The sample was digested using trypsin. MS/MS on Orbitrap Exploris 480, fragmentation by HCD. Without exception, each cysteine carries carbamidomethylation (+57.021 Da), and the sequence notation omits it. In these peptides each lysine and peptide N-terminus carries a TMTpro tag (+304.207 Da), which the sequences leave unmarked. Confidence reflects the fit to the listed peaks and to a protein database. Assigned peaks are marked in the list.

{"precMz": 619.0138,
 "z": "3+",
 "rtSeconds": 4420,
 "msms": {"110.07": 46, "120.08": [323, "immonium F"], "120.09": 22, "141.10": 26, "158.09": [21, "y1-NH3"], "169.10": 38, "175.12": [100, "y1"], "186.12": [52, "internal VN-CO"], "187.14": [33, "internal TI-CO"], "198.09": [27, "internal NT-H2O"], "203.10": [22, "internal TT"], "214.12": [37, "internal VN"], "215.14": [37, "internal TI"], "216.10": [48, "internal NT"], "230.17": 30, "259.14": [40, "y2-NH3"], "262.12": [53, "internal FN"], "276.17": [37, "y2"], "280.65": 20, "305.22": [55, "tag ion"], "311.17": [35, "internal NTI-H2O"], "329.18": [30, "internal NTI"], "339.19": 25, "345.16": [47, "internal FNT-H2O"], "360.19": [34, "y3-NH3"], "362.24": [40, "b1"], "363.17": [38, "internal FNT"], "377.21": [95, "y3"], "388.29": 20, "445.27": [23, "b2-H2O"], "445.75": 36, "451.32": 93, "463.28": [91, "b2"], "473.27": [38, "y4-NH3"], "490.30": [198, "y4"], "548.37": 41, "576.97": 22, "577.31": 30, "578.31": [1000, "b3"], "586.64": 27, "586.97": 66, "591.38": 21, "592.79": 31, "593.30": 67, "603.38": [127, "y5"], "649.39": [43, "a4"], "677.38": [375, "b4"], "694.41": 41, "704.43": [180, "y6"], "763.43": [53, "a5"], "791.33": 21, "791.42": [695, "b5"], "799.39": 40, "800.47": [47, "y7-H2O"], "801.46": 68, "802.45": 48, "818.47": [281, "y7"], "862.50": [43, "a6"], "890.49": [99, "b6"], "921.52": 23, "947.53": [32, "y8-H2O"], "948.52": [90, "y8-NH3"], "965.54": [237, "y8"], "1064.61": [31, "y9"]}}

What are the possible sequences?
1. GTDVNVFNTILTTR | confident

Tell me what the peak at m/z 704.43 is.
m/z 704.43 represents y6, namely the last 6 residues (TILTTR), charge 1+.

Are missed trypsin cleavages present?
Count: 0.

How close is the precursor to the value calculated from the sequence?
The error is +1.3 ppm, given a calculated m/z of 619.0130.